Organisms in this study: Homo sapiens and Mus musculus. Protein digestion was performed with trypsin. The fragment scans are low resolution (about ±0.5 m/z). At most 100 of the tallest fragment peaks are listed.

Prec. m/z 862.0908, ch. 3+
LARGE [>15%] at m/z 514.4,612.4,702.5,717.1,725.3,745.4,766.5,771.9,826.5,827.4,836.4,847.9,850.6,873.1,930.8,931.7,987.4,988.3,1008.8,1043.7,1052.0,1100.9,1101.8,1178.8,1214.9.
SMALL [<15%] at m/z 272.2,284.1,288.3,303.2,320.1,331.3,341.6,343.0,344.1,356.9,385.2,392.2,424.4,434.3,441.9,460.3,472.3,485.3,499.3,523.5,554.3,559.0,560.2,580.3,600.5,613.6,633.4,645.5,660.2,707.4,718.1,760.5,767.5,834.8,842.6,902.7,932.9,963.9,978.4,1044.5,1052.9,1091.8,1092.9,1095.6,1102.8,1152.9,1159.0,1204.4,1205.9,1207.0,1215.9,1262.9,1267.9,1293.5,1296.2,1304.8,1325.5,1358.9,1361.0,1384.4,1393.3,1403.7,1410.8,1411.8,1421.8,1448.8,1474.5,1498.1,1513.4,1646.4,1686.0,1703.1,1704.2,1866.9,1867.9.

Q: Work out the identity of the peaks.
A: y2 = 303.2 | y7 = 745.4 | y8²⁺ = 441.9 | y9²⁺ = 523.5 | y11²⁺ = 660.2 | y12²⁺ = 717.1 | y13²⁺ = 766.5 | y15²⁺ = 873.1 | y16²⁺ = 930.8 | y17²⁺ = 987.4 | y18²⁺ = 1043.7 | y19²⁺ = 1100.9 | y20³⁺ = 771.9 | y21²⁺ = 1214.9 | b3 = 385.2 | b4 = 499.3 | b5 = 612.4 | b6 = 725.3 | b10 = 1152.9 | y4-NH3 = 485.3 | b6-H2O = 707.4 | y17-H2O²⁺ or y17-NH3²⁺ = 978.4 | b21²⁺ or y21-H2O²⁺ = 1205.9 | b5+i = 613.6

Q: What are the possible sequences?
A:
1. (carb)-LDINLLDNVVNC(cam)LYHGEGAQQR	0.90

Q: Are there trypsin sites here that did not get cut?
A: None present.